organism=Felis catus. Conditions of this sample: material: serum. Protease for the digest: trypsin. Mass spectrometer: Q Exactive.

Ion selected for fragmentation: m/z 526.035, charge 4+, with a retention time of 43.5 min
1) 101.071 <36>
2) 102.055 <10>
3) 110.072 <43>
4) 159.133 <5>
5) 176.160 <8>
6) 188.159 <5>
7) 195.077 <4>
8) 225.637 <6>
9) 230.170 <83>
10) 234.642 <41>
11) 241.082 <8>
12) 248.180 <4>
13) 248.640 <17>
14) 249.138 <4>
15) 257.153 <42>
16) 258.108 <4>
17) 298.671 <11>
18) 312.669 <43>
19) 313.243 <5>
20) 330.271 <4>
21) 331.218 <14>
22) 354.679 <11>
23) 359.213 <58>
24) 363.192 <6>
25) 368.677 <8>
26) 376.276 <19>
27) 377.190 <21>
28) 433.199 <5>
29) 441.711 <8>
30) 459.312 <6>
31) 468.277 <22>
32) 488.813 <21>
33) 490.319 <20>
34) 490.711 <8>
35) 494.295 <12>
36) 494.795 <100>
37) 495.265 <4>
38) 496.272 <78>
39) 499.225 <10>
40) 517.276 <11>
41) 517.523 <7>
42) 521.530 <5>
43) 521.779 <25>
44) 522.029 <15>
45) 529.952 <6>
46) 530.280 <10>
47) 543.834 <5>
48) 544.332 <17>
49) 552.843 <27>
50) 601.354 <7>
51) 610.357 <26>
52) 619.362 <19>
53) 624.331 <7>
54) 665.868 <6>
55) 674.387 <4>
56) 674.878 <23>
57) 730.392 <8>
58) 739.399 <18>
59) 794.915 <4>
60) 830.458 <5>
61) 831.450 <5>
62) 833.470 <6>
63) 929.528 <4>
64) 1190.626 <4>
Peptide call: (+229.16)-EHQEEN(+0.98)QK(+229.16)ENK(+229.16)
Confidence in the match: almost certain
Molecular formula: C80[13C]12H148N21[15N]3O31; Matched intensity: 68%; Backbone bonds with an ion: 10 of 10; Precursor neutral mass: 2100.111 Da; Residues the ladder does not order: none
Labelled peaks:
101.071  immonium Q
102.055  immonium E
110.072  immonium H
230.170  tag ion
248.640  b(2)++
258.108  internal-QE
312.669  b(3)++
331.218  a(1)
359.213  b(1)
368.677  b(4)-NH3++
376.276  y(1)
377.190  b(4)++
433.199  b(5)-NH3++
441.711  b(5)++
468.277  a(2)
488.813  y(4)++
490.319  y(2)
490.711  b(6)-NH3++
496.272  b(2)
499.225  b(6)++
521.530  prec-H2O++++
521.779  prec-NH3++++
522.029  prec-NH3++++ M+1
543.834  y(5)-H2O++
544.332  y(5)-NH3++
552.843  y(5)++
601.354  y(3)-H2O
610.357  y(6)++
619.362  y(3)
624.331  b(3)
665.868  y(7)-H2O++
674.878  y(7)++
730.392  y(8)-H2O++
739.399  y(8)++
794.915  y(9)-NH3++